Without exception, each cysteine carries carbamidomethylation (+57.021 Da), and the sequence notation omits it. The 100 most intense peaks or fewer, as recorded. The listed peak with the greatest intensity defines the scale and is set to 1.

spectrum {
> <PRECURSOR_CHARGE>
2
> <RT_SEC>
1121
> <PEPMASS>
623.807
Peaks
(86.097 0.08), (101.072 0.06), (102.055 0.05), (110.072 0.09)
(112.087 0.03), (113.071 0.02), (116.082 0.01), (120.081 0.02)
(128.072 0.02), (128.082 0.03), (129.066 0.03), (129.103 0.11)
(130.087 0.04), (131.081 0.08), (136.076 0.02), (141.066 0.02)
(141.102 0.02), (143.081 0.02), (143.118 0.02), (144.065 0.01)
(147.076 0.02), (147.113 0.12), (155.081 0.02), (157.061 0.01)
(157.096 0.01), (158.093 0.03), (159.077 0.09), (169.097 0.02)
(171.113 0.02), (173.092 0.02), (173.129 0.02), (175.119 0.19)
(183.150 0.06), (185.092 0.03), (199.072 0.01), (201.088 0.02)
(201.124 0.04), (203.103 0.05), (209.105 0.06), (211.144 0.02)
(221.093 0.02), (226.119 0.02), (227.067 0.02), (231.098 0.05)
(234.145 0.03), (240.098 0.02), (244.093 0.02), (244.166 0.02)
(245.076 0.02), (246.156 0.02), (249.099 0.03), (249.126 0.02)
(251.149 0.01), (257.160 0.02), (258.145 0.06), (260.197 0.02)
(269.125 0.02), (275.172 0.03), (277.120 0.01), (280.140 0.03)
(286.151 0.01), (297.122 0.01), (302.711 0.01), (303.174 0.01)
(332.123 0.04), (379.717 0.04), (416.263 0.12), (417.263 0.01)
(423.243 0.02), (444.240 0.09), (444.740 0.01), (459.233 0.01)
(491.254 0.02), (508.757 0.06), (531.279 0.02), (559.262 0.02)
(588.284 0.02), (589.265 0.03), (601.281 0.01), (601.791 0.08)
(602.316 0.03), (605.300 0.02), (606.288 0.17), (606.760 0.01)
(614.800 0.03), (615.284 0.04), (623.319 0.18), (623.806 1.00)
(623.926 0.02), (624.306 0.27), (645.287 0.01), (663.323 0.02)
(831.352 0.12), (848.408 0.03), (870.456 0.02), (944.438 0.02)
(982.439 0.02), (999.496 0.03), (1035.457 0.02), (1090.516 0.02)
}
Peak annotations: 623.806 is parent++, 624.306 is parent++ isotope, 175.119 is y1, 831.352 is b7, 416.263 is y3, 444.240 is y7++, 86.097 is Imm-L/I, 508.757 is y8++, 101.072 is Imm-Q, 102.055 is Imm-E, 231.098 is b2, 203.103 is a2, 379.717 is y6++, 615.284 is parent-NH3++, 602.316 is y5, 614.800 is parent-H2O++, 112.087 is Imm-R-NH3, 999.496 is y8-NH3, 158.093 is y1-NH3, 944.438 is b8, 531.279 is y4, 870.456 is y7-NH3, 286.151 is y2-NH3, 444.740 is y7++ isotope, 303.174 is y2, 417.263 is y3 isotope, 645.287 is b5
Top candidate: TEEERADIQR [very high]
Modified residues: none
Chemical formula: C49H83N17O21
Calculated monoisotopic mass: 1245.5949 Da
Share of listed intensity explained: 51%
Bond coverage: 8 of 9
Protein match: Protein containing ALS2cr12 (ALS2CR12) signature (pals-6, O45258)
Taxon: Caenorhabditis elegans

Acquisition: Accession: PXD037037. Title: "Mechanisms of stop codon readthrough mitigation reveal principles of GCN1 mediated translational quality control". The study covers Caenorhabditis elegans and Homo sapiens. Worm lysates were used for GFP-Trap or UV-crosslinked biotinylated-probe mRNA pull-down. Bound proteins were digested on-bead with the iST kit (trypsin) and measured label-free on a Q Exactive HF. The protease used was trypsin. The spectra come from Q Exactive HF, and fragmentation was by HCD.